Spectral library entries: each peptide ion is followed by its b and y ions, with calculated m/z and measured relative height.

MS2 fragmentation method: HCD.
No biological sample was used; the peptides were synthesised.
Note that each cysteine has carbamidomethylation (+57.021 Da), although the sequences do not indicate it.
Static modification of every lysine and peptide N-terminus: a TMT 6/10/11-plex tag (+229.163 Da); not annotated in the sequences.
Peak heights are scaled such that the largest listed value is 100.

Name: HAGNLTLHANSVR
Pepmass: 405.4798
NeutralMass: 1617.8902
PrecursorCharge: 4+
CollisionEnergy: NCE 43
x: [175.119,184.118,219.637,248.147,274.187,305.169,342.183,361.219,361.711,367.229,398.725,412.235,438.266,475.262,495.288,546.299,609.331,683.358,722.415,796.442,823.462,897.490]
RelativeIntensity: [44,30,11,16,7,39,22,10,4,100,2,1,14,26,14,58,33,21,3,5,1,3]
label: ["y1","b1^2","b2^2","b3^2","y2","b4^2","y6^2","y3","b5^2","b1","y7^2","b6^2","b2","y4","b3","y5","b4","y6","b5","y7","b6","y8"]

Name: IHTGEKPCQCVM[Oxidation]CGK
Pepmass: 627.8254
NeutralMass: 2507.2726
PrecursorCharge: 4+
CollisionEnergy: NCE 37
x: [240.660,291.184,297.168,319.695,343.254,370.685,375.566,376.276,384.216,407.917,433.297,461.260,480.313,503.946,557.290,562.845,581.361,590.313,593.328,611.371,638.382,691.387,740.363,755.416,767.425,835.431,839.432,884.966,999.462]
RelativeIntensity: [3,4,3,2,12,6,12,15,10,2,45,8,14,18,14,100,2,2,64,3,2,11,25,26,10,16,6,7,2]
label: ["b2^2","b3^2","y3^2","b4^2","b1","y4^2","b6^3","y1","b5^2","b7^3","y2","b8^3","b2","b9^3","b10^3","b6^2","b3","b11^3","y3","b7^2","b4","b8^2","y4","b9^2","b5","b10^2","y5","b11^2","y6"]

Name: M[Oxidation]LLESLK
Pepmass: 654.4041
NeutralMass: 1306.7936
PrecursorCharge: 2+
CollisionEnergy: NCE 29
x: [376.276,377.206,489.360,490.290,576.392,603.374,705.434,732.416,818.518,819.448,931.603,932.532]
RelativeIntensity: [70,60,12,40,100,39,69,52,61,9,72,11]
label: ["y1","b1","y2","b2","y3","b3","y4","b4","y5","b5","y6","b6"]

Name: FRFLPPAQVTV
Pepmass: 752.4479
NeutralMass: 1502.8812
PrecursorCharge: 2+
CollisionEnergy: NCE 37
x: [118.086,219.134,377.239,445.776,494.303,529.821,533.340,593.850,614.351,643.385,680.408,693.908,711.404,793.492,890.545,1058.635,1186.693,1285.762]
RelativeIntensity: [2,15,1,18,14,21,4,100,1,16,5,6,8,12,1,13,14,1]
label: ["y1","y2","b1","b5^2","b6^2","b7^2","b2","b8^2","y6","b9^2","b3","b10^2","y7","b4","b5","b7","b8","b9"]

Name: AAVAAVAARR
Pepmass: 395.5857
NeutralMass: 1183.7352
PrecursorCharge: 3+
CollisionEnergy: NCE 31
x: [175.119,201.632,237.151,286.685,301.207,322.204,331.220,357.722,372.244,402.257,407.256,442.775,471.313,473.294,505.819,542.350,572.363,613.387,643.400,712.456,714.437,783.493,813.505,854.530,884.542]
RelativeIntensity: [53,1,10,12,7,8,3,7,41,14,5,14,60,35,16,100,13,91,10,10,13,5,2,3,3]
label: ["y1","y3^2","y4^2","y5^2","b1","y6^2","y2","y7^2","b2","y3","y8^2","y9^2","b3","y4","b9^2","b4","y5","b5","y6","b6","y7","b7","y8","b8","y9"]

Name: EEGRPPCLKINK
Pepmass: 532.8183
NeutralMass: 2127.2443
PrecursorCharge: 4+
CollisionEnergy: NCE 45
x: [351.193,359.213,376.276,399.719,444.281,448.245,476.632,480.834,488.255,490.319,528.261,537.376,545.277,547.673,584.999,590.687,603.403,617.391,665.918,701.378,714.444,763.432,798.431,895.484,960.661,1168.598]
RelativeIntensity: [31,79,100,3,7,3,10,23,79,86,7,21,49,7,4,7,66,39,73,18,38,7,15,4,4,11]
label: ["b4^2","b1","y1","b5^2","y7^3","b6^2","y8^3","y4^2","b2","y2","b7^2","y5^2","b3","y10^3","b11^3","y11^3","y3","y6^2","y7^2","b4","y8^2","b9^2","b5","b6","y4","b8"]

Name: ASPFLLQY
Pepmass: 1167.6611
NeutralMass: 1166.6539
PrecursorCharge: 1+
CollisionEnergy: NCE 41
x: [182.081,301.207,388.239,485.292,632.361,745.445,858.529]
RelativeIntensity: [3,97,100,11,91,26,4]
label: ["y1","b1","b2","b3","b4","b5","b6"]

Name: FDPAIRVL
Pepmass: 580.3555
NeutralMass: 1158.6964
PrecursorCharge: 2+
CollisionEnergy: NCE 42
x: [132.102,231.170,377.239,387.271,465.274,492.266,500.355,571.393,589.318,660.355,668.445,773.440,783.472]
RelativeIntensity: [2,7,15,6,10,95,2,1,7,29,100,5,1]
label: ["y1","y2","b1","y3","b6^2","b2","y4","y5","b3","b4","y6","b5","y7"]